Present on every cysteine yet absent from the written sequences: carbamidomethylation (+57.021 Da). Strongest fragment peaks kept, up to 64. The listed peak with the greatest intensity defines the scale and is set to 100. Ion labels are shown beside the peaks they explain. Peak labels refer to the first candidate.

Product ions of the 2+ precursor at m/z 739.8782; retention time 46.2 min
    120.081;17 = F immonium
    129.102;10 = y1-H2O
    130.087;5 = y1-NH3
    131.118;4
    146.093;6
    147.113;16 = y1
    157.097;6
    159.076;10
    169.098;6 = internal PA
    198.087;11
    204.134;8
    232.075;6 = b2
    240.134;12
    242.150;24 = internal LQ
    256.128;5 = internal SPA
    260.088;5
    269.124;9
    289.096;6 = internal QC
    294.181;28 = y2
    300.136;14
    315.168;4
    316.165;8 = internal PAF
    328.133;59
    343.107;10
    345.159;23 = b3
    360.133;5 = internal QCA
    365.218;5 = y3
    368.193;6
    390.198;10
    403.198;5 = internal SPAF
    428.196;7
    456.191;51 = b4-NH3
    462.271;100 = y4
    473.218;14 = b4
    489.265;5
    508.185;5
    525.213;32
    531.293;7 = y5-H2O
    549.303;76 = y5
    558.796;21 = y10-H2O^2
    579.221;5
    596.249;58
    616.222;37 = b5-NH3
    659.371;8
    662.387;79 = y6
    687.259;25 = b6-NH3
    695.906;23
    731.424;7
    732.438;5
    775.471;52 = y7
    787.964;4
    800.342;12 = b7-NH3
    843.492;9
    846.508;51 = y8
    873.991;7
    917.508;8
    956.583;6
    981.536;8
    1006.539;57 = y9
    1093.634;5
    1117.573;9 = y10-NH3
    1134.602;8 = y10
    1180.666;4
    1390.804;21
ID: CALQCAILSPAFK (secure)
Elemental formula: C65H107N17O18S2; Theoretical neutral mass: 1477.7421 Da; Precursor mass error: -0.2 ppm; Bond coverage: 11 of 12; Measured neutral mass: 1477.742 Da; Order taken from the database: C1-A2

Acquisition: The sample was taken from Homo sapiens. The sample: run type: fraction series; strain: Hep3B; material: cells; health: hepatocellular carcinoma; method: Q Exactive, data-dependent LC-MS/MS; fraction: fraction 15. Fragmented using HCD.